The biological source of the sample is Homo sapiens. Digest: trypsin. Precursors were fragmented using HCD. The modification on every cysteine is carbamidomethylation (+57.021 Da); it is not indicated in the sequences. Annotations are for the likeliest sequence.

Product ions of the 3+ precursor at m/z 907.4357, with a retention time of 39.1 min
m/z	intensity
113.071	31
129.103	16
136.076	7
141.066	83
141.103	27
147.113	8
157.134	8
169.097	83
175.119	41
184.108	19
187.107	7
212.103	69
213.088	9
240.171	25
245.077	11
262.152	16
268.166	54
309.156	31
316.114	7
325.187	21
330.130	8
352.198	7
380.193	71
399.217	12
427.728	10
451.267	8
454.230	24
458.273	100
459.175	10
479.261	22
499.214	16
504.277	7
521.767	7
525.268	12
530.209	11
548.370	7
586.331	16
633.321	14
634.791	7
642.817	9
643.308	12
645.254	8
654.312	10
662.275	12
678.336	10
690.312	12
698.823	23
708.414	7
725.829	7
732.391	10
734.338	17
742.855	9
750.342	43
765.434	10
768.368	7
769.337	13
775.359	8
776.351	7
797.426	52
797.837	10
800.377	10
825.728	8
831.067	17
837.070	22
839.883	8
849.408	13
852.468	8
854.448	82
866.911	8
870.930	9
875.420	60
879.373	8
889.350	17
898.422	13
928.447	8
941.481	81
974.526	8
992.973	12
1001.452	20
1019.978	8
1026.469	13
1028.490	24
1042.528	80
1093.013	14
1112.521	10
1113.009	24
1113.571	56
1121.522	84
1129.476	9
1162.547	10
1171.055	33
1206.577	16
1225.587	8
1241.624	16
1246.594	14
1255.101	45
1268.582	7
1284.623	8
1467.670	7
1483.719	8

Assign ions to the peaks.
175.12 -> y1, 458.27 -> y4, 586.33 -> y5, 797.43 -> y7, 399.22 -> y7(2+), 854.45 -> y8, 427.73 -> y8(2+), 941.48 -> y9, 1042.53 -> y10, 521.77 -> y10(2+), 1113.57 -> y11, 1241.62 -> y12, 1483.72 -> y14, 870.93 -> y16(2+), 928.45 -> y17(2+), 992.97 -> y18(2+), 1028.49 -> y19(2+), 1093.01 -> y20(2+), 1121.52 -> y21(2+), 1171.06 -> y22(2+), 1206.58 -> y23(2+), 1255.10 -> y24(2+), 837.07 -> y24(3+), 141.07 -> b1, 212.10 -> b2, 309.16 -> b3, 380.19 -> b4, 479.26 -> b5, 839.88 -> b16(2+), 1019.98 -> y19-NH3(2+), 1112.52 -> y21-H2O(2+), 1113.01 -> y21-NH3(2+), 1162.55 -> y22-NH3(2+), 1246.59 -> y24-NH3(2+), 113.07 -> a1, 184.11 -> a2, 352.20 -> a4, 451.27 -> a5, 141.10 -> AP-CO internal, 169.10 -> AP internal, 187.11 -> SV internal, 245.08 -> ED internal, 268.17 -> PAV internal, 316.11 -> AED internal, 325.19 -> PAVG internal, 330.13 -> EAE internal, 454.23 -> PAVGE internal, 525.27 -> PAVGEA internal

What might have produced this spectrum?
[Carbamyl]-PAPAVGEAEDKENQQATSGPNQPSVR - 0.99